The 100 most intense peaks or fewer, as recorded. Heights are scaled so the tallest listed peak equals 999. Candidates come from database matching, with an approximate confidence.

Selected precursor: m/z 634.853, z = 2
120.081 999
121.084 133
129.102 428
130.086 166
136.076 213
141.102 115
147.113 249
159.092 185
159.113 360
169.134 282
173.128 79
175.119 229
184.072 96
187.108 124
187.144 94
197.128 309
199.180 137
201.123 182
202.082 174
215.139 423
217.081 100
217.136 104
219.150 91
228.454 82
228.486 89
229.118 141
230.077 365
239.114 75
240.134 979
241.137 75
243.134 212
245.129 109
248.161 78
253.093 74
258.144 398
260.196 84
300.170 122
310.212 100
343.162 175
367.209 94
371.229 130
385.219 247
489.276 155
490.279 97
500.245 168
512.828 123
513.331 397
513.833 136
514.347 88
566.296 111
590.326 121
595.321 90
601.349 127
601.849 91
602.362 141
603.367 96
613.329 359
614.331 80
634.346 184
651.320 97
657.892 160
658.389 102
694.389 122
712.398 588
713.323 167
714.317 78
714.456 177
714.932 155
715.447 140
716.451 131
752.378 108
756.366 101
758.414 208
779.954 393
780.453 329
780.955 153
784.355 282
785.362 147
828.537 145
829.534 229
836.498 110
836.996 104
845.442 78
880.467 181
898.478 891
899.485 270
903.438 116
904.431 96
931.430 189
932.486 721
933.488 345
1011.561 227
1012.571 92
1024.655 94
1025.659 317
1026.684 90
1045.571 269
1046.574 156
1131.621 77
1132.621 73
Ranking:
#1 GSLLWVLDHTK (prob. 99%)
Modifications: none
Elemental formula: C59H93N15O16
Matched intensity: 31%
Protein's organism: Homo sapiens
Residues the ladder does not order: G1-L3
Fragment ions:
147.113 → y1
248.161 → y2
385.219 → y3
500.245 → y4
613.329 → y5
712.398 → y6
898.478 → y7
1011.561 → y8
258.144 → b3
371.229 → b4
129.102 → y1-H2O
130.086 → y1-NH3
367.209 → y3-H2O
595.321 → y5-H2O
694.389 → y6-H2O
880.467 → y7-H2O
240.134 → b3-H2O
159.092 → immonium W
241.137 → b3-H2O iso1
614.331 → y5 iso1
899.485 → y7 iso1
1012.571 → y8 iso1

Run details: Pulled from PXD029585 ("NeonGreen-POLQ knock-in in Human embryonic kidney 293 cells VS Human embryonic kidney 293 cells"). Sample organism: Homo sapiens. Recorded for this sample: strain: HEK-293T; material: nuclear extract; extract: mNeonGreen-Trap immunoprecipitation. The digest was prepared with trypsin. Instrument: Orbitrap Exploris 480; fragmentation: HCD.